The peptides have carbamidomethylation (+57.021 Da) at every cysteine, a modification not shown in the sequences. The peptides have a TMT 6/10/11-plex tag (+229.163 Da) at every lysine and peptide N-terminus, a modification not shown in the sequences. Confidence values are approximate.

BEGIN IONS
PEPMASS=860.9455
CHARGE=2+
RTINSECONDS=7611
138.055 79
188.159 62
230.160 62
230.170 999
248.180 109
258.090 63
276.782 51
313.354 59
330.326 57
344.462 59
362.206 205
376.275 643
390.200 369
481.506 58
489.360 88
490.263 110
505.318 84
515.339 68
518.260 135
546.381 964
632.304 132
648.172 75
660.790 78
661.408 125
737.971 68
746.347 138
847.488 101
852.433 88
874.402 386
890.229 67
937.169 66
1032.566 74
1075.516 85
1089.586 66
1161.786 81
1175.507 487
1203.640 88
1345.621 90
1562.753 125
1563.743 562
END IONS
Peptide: CQNGGQWDGLK
Estimated probability: 0.99
Modified residues: only the fixed ones
Elemental formula: C68[13C]8H119N19[15N]2O22S
Calculated monoisotopic mass: 1719.8768 Da
Mass error: -0.2 ppm
Intensity explained: 72%
Bond coverage: 10 of 10
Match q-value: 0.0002
Ion assignments: 230.170 -> whole tag | 362.206 -> a1 | 376.275 -> y1 | 390.200 -> b1 | 489.360 -> y2 | 490.263 -> a2 | 518.260 -> b2 | 546.381 -> y3 | 632.304 -> b3 | 661.408 -> y4 | 746.347 -> b5 | 847.488 -> y5 | 852.433 -> precursor-NH3++ | 874.402 -> b6 | 1032.566 -> y7 | 1089.586 -> y8 | 1175.507 -> b8 | 1203.640 -> y9 | 1345.621 -> b10

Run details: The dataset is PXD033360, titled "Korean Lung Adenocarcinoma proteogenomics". The sample was taken from Homo sapiens. Experimental condition: material: lung tissue; clinical group: never-smoker lung adenocarcinoma without EGFR or ALK alteration; extract: tryptic peptides, high-pH reversed-phase fraction, global proteome; fraction: 16. Protease used: trypsin. Mass spectrometer: Q Exactive. Fragmentation method: HCD.